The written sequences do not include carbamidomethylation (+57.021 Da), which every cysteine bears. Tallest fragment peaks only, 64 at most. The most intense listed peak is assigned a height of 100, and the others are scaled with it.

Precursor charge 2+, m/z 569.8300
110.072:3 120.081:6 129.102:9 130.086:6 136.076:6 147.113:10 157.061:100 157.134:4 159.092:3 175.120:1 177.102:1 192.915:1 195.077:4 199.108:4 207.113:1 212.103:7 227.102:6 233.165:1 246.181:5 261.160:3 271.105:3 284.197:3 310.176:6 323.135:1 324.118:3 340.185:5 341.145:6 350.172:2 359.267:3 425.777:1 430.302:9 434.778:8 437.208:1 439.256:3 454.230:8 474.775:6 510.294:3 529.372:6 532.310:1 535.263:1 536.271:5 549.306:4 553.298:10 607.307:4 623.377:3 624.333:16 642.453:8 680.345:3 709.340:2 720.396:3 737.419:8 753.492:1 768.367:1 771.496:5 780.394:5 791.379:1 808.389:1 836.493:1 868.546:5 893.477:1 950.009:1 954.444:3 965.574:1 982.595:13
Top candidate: (+42.01)-GGNPELVALVK
Confidence in the match: 0.90
Modifications: acetylation on the N-terminus
Theoretical neutral mass: 1137.6394 Da
Precursor mass error: +5.3 ppm
Intensity explained: 68%
Bond coverage: 9 of 10
Source protein: Geranylgeranyl pyrophosphate synthase (GGPS1, O95749)
Protein positions: 279-289
Protein's organism: Homo sapiens
Precursor neutral mass: 1137.645 Da
Order taken from the database: G1-G2
Fragment assignments: {"147.113": "y1", "246.181": "y2", "359.267": "y3", "430.302": "y4", "529.372": "y5", "642.453": "y6", "771.496": "y7", "868.546": "y8", "434.778": "y8++", "982.595": "y9", "157.061": "b2", "271.105": "b3", "709.340": "b7", "780.394": "b8", "893.477": "b9", "129.102": "y1-H2O", "130.086": "y1-NH3", "753.492": "y7-H2O", "425.777": "y8-H2O++", "965.574": "y9-NH3", "199.108": "int. PE-CO", "212.103": "int. NP", "227.102": "int. PE", "284.197": "int. LVA", "323.135": "int. NPE-H2O", "340.185": "int. PEL", "341.145": "int. NPE", "439.256": "int. PELV", "454.230": "int. NPEL", "510.294": "int. PELVA", "623.377": "int. PELVAL"}

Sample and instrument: Species of origin: Homo sapiens. The proteins underwent trypsin digestion. The fragments were produced by HCD.